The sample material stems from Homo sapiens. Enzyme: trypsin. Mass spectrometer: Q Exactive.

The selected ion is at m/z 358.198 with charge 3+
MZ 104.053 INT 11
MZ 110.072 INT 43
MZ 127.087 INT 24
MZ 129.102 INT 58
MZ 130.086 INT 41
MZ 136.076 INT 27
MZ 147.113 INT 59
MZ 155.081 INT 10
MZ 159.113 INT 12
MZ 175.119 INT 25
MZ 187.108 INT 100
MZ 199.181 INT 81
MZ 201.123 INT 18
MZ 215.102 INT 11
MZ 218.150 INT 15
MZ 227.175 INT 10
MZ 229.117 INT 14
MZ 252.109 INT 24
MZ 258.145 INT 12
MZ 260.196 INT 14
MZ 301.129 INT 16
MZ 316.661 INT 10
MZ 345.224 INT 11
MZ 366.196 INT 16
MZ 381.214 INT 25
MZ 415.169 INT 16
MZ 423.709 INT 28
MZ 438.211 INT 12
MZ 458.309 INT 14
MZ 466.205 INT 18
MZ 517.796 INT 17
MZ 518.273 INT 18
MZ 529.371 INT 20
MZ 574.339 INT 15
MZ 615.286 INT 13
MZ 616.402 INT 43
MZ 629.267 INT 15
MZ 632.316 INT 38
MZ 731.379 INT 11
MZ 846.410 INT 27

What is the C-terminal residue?
It is lysine (K).

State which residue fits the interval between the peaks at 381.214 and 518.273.
The gap comes to 137.059. The residue that fits is histidine (H), residue mass 137.059.

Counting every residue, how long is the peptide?
It has 9 residues.

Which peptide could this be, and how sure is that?
LIDVNHYAK
Assignment confidence: confident

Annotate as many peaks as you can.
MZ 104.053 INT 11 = unknown
MZ 110.072 INT 43 = imm H
MZ 127.087 INT 24 = unknown
MZ 129.102 INT 58 = y_1-H2O
MZ 130.086 INT 41 = y_1-NH3
MZ 136.076 INT 27 = imm Y
MZ 147.113 INT 59 = y_1
MZ 155.081 INT 10 = unknown
MZ 159.113 INT 12 = unknown
MZ 175.119 INT 25 = unknown
MZ 187.108 INT 100 = int(DV-CO)
MZ 199.181 INT 81 = a_2
MZ 201.123 INT 18 = y_2-NH3
MZ 215.102 INT 11 = int(DV)
MZ 218.150 INT 15 = y_2
MZ 227.175 INT 10 = b_2
MZ 229.117 INT 14 = int(ID)
MZ 252.109 INT 24 = int(NH)
MZ 258.145 INT 12 = unknown
MZ 260.196 INT 14 = unknown
MZ 301.129 INT 16 = int(HY)
MZ 316.661 INT 10 = y_5++
MZ 345.224 INT 11 = unknown
MZ 366.196 INT 16 = y_6++
MZ 381.214 INT 25 = y_3
MZ 415.169 INT 16 = unknown
MZ 423.709 INT 28 = y_7++
MZ 438.211 INT 12 = unknown
MZ 458.309 INT 14 = unknown
MZ 466.205 INT 18 = int(DVNH)
MZ 517.796 INT 17 = unknown
MZ 518.273 INT 18 = y_4
MZ 529.371 INT 20 = unknown
MZ 574.339 INT 15 = unknown
MZ 615.286 INT 13 = y_5-NH3
MZ 616.402 INT 43 = unknown
MZ 629.267 INT 15 = unknown
MZ 632.316 INT 38 = y_5
MZ 731.379 INT 11 = y_6
MZ 846.410 INT 27 = y_7

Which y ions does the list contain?
y1, y2, y3, y4, y5, y6 and y7.

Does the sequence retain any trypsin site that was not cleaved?
Zero missed sites.